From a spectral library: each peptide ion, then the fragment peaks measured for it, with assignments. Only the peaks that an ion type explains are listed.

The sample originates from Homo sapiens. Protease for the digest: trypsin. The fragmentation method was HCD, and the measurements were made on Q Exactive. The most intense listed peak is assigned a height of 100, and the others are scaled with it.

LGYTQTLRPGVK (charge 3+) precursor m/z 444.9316
moz: 101.072 relInt: 23 ann: imm. Q
moz: 129.104 relInt: 86 ann: y1-18
moz: 130.088 relInt: 34 ann: y1-17
moz: 136.077 relInt: 100 ann: imm. Y
moz: 143.120 relInt: 24 ann: a2
moz: 147.115 relInt: 64 ann: y1
moz: 171.114 relInt: 22 ann: b2
moz: 246.183 relInt: 11 ann: y2
moz: 400.266 relInt: 22 ann: y4
moz: 441.269 relInt: 11 ann: y8-17^2
moz: 500.307 relInt: 42 ann: y9^2
moz: 581.839 relInt: 14 ann: y10^2
moz: 601.340 relInt: 14 ann: y11-18^2
moz: 610.347 relInt: 49 ann: y11^2
moz: 669.441 relInt: 13 ann: y6
moz: 770.502 relInt: 45 ann: y7
moz: 898.564 relInt: 27 ann: y8
moz: 999.617 relInt: 16 ann: y9
How sure: near certain, 99%